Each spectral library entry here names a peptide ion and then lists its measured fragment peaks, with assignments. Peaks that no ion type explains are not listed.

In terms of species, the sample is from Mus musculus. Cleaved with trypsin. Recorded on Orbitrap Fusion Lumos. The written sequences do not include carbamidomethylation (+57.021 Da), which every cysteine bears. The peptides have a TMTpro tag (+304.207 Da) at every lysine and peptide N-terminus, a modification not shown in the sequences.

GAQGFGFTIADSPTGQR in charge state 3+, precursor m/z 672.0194
1) [101.0714,5] Q immonium
2) [120.0812,100] F immonium
3) [158.0928,3] y1-NH3
4) [175.1196,11] y1
5) [177.1033,11] int GF-CO
6) [187.1450,10] int TI-CO
7) [205.0991,5] int GF
8) [215.1392,3] int TI
9) [249.1256,4] int FT
10) [288.1358,10] int GFT-H2O
11) [305.2155,7] whole tag
12) [306.1470,4] int GFT
13) [360.1993,3] y3
14) [362.2389,5] b1
15) [405.2813,3] a2
16) [433.2751,16] b2
17) [533.3389,3] a3
18) [541.2768,6] y5-NH3
19) [558.3021,14] y5
20) [561.3347,19] b3
21) [601.3257,5] b4-NH3
22) [618.3553,54] b4
23) [645.3336,49] y6
24) [737.4289,11] a5
25) [760.3607,21] y7
26) [765.4258,16] b5
27) [814.3730,3] y8-NH3
28) [822.4466,34] b6
29) [831.3991,33] y8
30) [941.5156,5] a7
31) [944.4847,12] y9
32) [969.5221,3] b7
33) [1045.5325,5] y10
34) [1052.5510,7] b8-H2O
ID confidence: firm

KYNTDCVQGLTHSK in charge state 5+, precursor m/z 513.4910
1) [101.0714,12] Q immonium
2) [110.0718,58] H immonium
3) [136.0763,33] Y immonium
4) [186.0878,9] int QG
5) [239.1154,13] int TH
6) [305.2167,15] whole tag
7) [329.2034,11] y3-H2O++
8) [338.2113,36] y3++
9) [369.2639,100] b1++
10) [379.7297,11] y4-H2O++
11) [388.7355,22] y4++
12) [450.7959,72] b2++
13) [464.7811,7] y6-H2O++
14) [473.7878,30] y6++
15) [507.8177,80] b3++
16) [528.8110,18] y7-H2O++
17) [529.3063,64] y7-NH3++
18) [537.8143,15] y7++
19) [538.3552,95] y2
20) [549.3371,9] b4-H2O++
21) [558.3433,21] b4++
22) [587.3514,10] y8++
23) [606.8508,8] b5-H2O++
24) [607.3434,7] b5-NH3++
25) [615.8561,91] b5++
26) [667.3694,6] y9++
27) [675.4149,34] y3
28) [686.8650,8] b6-H2O++
29) [695.8704,25] b6++
30) [776.4583,20] y4
ID confidence: firm